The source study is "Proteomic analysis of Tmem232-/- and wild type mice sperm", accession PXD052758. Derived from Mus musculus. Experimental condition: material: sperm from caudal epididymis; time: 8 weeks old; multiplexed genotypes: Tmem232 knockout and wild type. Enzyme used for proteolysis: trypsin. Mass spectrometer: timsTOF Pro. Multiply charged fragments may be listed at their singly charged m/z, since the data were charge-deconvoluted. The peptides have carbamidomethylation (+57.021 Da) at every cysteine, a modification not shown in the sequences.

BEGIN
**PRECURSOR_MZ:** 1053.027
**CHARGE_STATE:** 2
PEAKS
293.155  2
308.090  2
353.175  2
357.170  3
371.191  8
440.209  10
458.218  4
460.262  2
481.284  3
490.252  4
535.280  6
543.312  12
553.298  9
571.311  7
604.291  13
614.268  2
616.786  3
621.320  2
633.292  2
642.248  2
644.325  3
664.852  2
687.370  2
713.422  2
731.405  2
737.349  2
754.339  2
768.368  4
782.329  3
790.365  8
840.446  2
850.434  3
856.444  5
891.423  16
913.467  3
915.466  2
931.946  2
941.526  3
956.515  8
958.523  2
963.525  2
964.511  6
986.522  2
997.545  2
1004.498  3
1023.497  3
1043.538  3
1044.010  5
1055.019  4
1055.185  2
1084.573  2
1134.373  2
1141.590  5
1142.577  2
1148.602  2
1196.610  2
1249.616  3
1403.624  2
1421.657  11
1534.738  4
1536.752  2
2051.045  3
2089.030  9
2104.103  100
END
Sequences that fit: {"EIQSLLGDGTSITWNDLDK": 0.99}
Modifications: none | Theoretical neutral mass: 2104.0324 Da | Matched intensity: 38% | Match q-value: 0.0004 | Observed mass: 2104.039 Da | Stretches of unproven order: E1-I2, G7-D8, T10-S11, D16-K19
Ion assignments: [(891.423, "y7"), (604.291, "y5"), (543.312, "a5"), (1421.657, "y13"), (440.209, "b4-H2O"), (553.298, "b5-H2O"), (790.365, "y6"), (371.191, "b3"), (571.311, "b5"), (1044.010, "parent-H2O²⁺"), (856.444, "b8"), (458.218, "b4"), (490.252, "y4"), (1534.738, "y14"), (1004.498, "y8"), (1249.616, "y11"), (913.467, "b9"), (616.786, "y11-NH3²⁺"), (1403.624, "y13-H2O"), (931.946, "y17²⁺"), (1196.610, "b12-H2O")]